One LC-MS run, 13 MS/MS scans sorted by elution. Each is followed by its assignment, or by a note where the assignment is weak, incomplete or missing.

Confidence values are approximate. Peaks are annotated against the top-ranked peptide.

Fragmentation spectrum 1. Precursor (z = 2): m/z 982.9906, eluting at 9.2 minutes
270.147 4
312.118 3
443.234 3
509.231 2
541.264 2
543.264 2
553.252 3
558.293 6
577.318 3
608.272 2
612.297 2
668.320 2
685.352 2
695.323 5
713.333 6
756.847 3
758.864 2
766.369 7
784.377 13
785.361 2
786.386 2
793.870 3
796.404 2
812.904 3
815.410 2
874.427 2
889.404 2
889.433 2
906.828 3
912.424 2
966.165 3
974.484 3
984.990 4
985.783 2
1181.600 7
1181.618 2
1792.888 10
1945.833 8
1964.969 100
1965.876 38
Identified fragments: 558.293: y6, 1181.600: y12, 812.904: y17^2+, 1792.888: y19 +PA, 270.147: b3 +TAP, 713.333: b8, 784.377: b9 +A, 443.234: y5-18, 541.264: y6-17, 796.404: y8-18, 553.252: b6-18, 695.323: b8-18, 766.369: b9-18, 685.352: a8, 974.484: precursor-17^2+, 1964.969: precursor
Hits:
1. TAPATEAAAPAQAQQPATGGR (0.90)
Source protein: Small ribosomal subunit protein uS5 (rpsE, A0A2N8I790)
Measured neutral mass: 1963.967 Da
Cleavage: one end was not made by the enzyme
Order taken from the database: T1-A2, T5-A8, P10-Q15, P16-R21

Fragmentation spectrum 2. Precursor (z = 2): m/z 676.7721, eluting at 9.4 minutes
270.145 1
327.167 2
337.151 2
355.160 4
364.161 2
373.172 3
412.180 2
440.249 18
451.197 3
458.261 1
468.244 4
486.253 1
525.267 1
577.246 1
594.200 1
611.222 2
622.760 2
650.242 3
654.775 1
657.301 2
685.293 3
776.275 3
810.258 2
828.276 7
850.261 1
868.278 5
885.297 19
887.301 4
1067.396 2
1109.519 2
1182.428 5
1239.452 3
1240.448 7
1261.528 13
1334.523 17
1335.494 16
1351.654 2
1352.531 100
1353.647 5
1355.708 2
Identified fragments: 364.161: y3 +C[Carbamidomethyl]GK, 451.197: y4 +S, 611.222: y5 +C[Carbamidomethyl], 828.276: y7 +C[Carbamidomethyl]G, 885.297: y8 +G, 1067.396: y10 +S[Dehydrated]L, 1182.428: y11 +D, 1239.452: y12 +G, 355.160: b4, 468.244: b5 +L, 525.267: b6 +G, 685.293: b7 +C[Carbamidomethyl], 594.200: y5-17, 650.242: y6-18, 810.258: y7-18, 868.278: y8-17, 337.151: b4-18, 327.167: a4, 440.249: a5, 657.301: a7, 1352.531: precursor
Hits:
1. LGDS[Dehydrated]LGC[Carbamidomethyl]GC[Carbamidomethyl]SC[Carbamidomethyl]GK (0.70)
2. LGD[Dehydrated]SLGC[Carbamidomethyl]GC[Carbamidomethyl]SC[Carbamidomethyl]GK (0.15)
Positional isomers that this scan does not fully resolve.
Source protein: Glyceraldehyde-3-phosphate dehydrogenase (Amuc_1417, B2UKW7)
Measured neutral mass: 1351.530 Da

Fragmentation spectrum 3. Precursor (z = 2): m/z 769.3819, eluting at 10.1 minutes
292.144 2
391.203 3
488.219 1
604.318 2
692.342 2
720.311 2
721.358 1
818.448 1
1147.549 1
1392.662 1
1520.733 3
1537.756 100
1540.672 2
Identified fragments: 720.311: y7, 1147.549: y11, 692.342: y13^2+ +HV, 391.203: b4, 604.318: b6 +NV, 818.448: b8 +TL, 488.219: b5-17, 1537.756: precursor
Hits:
1. PGHVNVTLSNEGADK (0.90)
Source protein: Multifunctional fusion protein (secD, B2UL50)
Measured neutral mass: 1536.749 Da
Order taken from the database: P1-G2, H3-V4, N5-V6, T7-L8, S9-K15

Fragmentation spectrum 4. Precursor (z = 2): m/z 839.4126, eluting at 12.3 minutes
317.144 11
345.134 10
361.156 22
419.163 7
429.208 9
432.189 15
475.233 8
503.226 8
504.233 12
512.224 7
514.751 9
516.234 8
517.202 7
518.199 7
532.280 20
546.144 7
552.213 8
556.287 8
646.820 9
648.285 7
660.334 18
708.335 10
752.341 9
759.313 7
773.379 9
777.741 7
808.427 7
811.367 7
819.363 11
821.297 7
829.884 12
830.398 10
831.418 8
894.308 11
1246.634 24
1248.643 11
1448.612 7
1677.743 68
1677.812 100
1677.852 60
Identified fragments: 532.280: y5, 831.418: y8 +N[Deamidated]AL, 1246.634: y13, 361.156: b4, 432.189: b5 +A, 503.226: b6 +A, 475.233: a6, 830.398: precursor-18^2+, 1677.812: precursor
Hits:
1. AM[Oxidation]AAAAGSTVN[Deamidated]ALGTAQR (0.75)
Measured neutral mass: 1676.811 Da

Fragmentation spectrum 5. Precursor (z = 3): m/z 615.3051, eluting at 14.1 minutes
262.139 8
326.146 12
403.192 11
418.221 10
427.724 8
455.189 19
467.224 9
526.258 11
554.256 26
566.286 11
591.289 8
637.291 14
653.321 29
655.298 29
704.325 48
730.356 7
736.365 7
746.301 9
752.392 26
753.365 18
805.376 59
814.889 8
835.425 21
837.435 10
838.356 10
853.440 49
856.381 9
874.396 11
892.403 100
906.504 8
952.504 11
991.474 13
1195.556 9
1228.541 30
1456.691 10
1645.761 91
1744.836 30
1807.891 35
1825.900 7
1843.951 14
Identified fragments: 262.139: y2 +DK, 704.325: y6, 805.376: y7 +T, 403.192: y7^2+, 892.403: y8 +S, 991.474: y9 +V, 1645.761: y15, 1744.836: y16 +V, 653.321: b6, 752.392: b7 +V, 853.440: b8 +T, 952.504: b9 +V, 874.396: y8-18, 835.425: b8-18, 418.221: b8-18^2+, 326.146: int(STH), 455.189: int(STHE), 467.224: int(THEV)
Hits:
1. VVSTHEVTVSTDT[Dehydrated]MLDK (0.50)
2. VVSTHEVTVSTD[Dehydrated]TMLDK (0.30)
3. VVSTHEVTVST[Dehydrated]DTMLDK (0.05)
Positional isomers that this scan does not fully resolve.
Source protein: DJ-1 family protein (Amuc_0946, B2UQP3)
Measured neutral mass: 1842.893 Da

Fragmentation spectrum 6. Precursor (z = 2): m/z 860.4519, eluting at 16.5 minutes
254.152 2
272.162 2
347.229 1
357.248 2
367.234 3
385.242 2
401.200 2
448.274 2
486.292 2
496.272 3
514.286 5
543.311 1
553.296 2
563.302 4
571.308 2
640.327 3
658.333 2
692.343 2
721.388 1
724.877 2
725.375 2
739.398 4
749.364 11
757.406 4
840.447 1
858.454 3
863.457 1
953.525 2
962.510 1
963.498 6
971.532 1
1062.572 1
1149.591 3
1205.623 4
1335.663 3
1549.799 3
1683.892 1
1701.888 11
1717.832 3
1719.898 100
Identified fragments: 347.229: y3 +TVK, 448.274: y4 +T, 563.302: y5 +N[Deamidated], 692.343: y6 +E, 749.364: y7 +G, 963.498: y9 +TL, 1062.572: y10 +V, 1149.591: y11 +S, 1335.663: y13 +EG, 724.877: y14^2+ +I, 1549.799: y15 +T, 272.162: b3 +LGT, 385.242: b4 +I, 514.286: b5 +E, 571.308: b6 +G, 658.333: b7 +S, 757.406: b8 +V, 858.454: b9 +T, 971.532: b10 +L, 254.152: b3-18, 367.234: b4-18, 496.272: b5-18, 553.296: b6-18, 640.327: b7-18, 739.398: b8-18, 840.447: b9-18, 953.525: b10-18, 357.248: a4, 486.292: a5, 543.311: a6, 1719.898: precursor, 401.200: int(GTIE), 725.375: y14^2+ isotope
Hits:
1. LGTIEGSVTLGEN[Deamidated]TTVK (0.99)
Source protein: Outer membrane autotransporter barrel domain protein (Amuc_0687, B2UPY9)
Measured neutral mass: 1718.889 Da
Order taken from the database: L1-G2, T15-K17

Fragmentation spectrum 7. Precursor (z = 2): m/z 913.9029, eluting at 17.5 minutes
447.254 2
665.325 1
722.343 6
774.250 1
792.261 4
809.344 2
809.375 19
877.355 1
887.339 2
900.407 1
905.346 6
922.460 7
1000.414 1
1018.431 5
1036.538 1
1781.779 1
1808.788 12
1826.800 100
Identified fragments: 922.460: y7, 792.261: b8, 905.346: b9 +L, 774.250: b8-18, 887.339: b9-18, 877.355: a9, 1826.800: precursor
Hits:
1. C[Pyro-carbamidomethyl]ATAC[Carbamidomethyl]GTSLQELYVDR (0.35)
Measured neutral mass: 1825.791 Da

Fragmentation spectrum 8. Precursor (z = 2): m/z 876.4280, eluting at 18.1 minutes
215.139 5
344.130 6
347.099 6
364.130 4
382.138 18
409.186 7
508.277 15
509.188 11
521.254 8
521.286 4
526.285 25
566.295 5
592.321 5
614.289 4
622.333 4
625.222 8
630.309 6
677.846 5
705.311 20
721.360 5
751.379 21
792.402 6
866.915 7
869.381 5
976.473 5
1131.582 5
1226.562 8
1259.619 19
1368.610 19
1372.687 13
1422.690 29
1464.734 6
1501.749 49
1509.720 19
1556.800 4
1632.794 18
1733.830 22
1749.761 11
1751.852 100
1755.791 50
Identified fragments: 509.188: y4, 705.311: y6 +PV, 1226.562: y11, 1422.690: y13 +PV, 1509.720: y14 +S, 526.285: b5, 622.333: b12^2+, 1501.749: b14 +EE, 751.379: b14^2+, 1632.794: b15 +M, 508.277: b5-18, 677.846: b13-18^2+, 215.139: a2, 1751.852: precursor
Hits:
1. ELSPVPSSHIPVEEMT (0.99)
Source protein: ErfK/YbiS/YcfS/YnhG family protein (Amuc_0385, B2UNB2)
Measured neutral mass: 1750.841 Da
Cleavage: one end was not made by the enzyme
Order taken from the database: E1-L2, P4-V5, P6-I10, P11-V12

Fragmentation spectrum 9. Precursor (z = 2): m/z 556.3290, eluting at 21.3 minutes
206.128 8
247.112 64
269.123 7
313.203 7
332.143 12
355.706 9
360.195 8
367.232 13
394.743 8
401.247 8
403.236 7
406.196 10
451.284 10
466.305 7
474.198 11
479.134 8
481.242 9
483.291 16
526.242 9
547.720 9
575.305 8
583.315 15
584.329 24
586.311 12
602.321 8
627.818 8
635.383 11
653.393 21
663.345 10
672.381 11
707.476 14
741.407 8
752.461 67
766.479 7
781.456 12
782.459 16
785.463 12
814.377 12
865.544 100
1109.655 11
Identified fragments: 247.112: y2 +PM, 360.195: y3 +I, 483.291: b5, 653.393: b7 +LG, 752.461: b8 +V, 865.544: b9 +I, 635.383: b7-18, 367.232: int(PVLG)
Hits:
1. TGKPVLGVIPM (0.80)
Measured neutral mass: 1110.643 Da

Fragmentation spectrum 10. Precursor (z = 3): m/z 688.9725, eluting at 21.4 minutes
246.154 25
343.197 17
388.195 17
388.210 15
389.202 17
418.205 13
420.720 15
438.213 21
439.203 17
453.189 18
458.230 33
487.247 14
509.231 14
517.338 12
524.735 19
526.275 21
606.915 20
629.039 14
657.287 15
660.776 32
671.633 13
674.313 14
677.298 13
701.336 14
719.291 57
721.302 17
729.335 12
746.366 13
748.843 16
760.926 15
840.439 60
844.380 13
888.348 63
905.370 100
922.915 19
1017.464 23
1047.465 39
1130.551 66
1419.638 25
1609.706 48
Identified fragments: 246.154: y2 +AR, 719.291: y6, 905.370: y7 +W, 453.189: y7^2+, 660.776: y12^2+, 1419.638: y13 +V, 1609.706: y14 +W[Trp->Kynurenin], 1047.465: b11, 888.348: y7-17, 438.213: b5-18, 418.205: int(NIW[Trp->Kynurenin])
Hits:
1. GNGNIW[Trp->Kynurenin]VGGMGIWDDQDAR (0.35)
Measured neutral mass: 2063.896 Da

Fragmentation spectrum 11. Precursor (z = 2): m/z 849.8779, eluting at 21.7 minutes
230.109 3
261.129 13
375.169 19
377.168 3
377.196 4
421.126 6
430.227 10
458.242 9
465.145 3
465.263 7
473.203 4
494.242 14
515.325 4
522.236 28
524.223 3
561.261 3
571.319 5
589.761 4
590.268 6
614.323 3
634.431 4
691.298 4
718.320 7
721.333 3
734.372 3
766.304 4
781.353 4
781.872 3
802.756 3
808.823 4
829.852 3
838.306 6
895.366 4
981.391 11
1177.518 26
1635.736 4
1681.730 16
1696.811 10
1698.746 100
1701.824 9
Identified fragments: 430.227: y4, 561.261: y5 +M, 981.391: y8 +SDW[Dioxidation], 1177.518: y10 +PV, 261.129: b2 +M[Oxidation]I, 375.169: b3 +N, 522.236: b4 +F, 494.242: a4, 1698.746: precursor, 465.145: int(DW[Dioxidation]M)
Hits:
1. M[Oxidation]INFPVSDW[Dioxidation]MPDAK (0.35)
Measured neutral mass: 1697.741 Da

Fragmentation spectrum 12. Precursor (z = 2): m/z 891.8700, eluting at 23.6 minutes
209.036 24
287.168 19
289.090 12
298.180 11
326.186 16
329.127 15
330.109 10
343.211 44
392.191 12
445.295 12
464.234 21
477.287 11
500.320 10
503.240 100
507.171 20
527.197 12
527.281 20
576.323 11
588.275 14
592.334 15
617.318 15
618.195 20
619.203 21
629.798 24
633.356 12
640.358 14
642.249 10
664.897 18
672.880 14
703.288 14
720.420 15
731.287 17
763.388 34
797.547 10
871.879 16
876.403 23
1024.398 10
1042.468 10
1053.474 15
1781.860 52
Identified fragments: 343.211: y3 +PAR, 503.240: y4 +C[Carbamidomethyl], 763.388: y6 +FI, 330.109: b3 +C[Pyro-carbamidomethyl]VS, 618.195: b5 +C[Carbamidomethyl]Q, 731.287: b6 +L, 326.186: y3-17, 703.288: a6, 329.127: int(C[Carbamidomethyl]PA)
Hits:
1. C[Pyro-carbamidomethyl]VSC[Carbamidomethyl]QLC[Carbamidomethyl]EFIC[Carbamidomethyl]PAR (0.40)
Measured neutral mass: 1781.725 Da

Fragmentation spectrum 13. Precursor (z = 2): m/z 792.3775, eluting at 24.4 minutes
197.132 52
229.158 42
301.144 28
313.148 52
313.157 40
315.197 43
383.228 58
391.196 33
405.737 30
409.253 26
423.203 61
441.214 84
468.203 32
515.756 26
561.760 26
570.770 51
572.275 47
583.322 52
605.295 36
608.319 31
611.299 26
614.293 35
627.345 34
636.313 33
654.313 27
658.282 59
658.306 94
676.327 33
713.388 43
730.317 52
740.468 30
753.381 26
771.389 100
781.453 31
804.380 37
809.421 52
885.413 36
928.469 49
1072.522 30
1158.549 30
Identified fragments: 313.157: y2 +FF, 441.214: y3 +Q, 658.306: b7, 771.389: b8 +I, 1072.522: b11 +AET, 423.203: y3-18, 753.381: b8-18
Hits:
1. AAVTADEIAETAQFF (0.90)
Source protein: Pyruvate, phosphate dikinase (Amuc_1974, B2UNS1)
Measured neutral mass: 1582.740 Da
Cleavage: one end was not made by the enzyme
Order taken from the database: A1-E7, A9-T11

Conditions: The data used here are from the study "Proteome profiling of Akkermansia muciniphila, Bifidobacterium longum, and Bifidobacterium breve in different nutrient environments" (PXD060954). Sample source (organism): Akkermansia muciniphila ATCC BAA-835. The sample: strain: ATCC BAA-835; treatment: monoculture; medium: BHI base medium; material: cell pellet; time: 24 h. The digestion used trypsin. The instrument used was timsTOF Pro.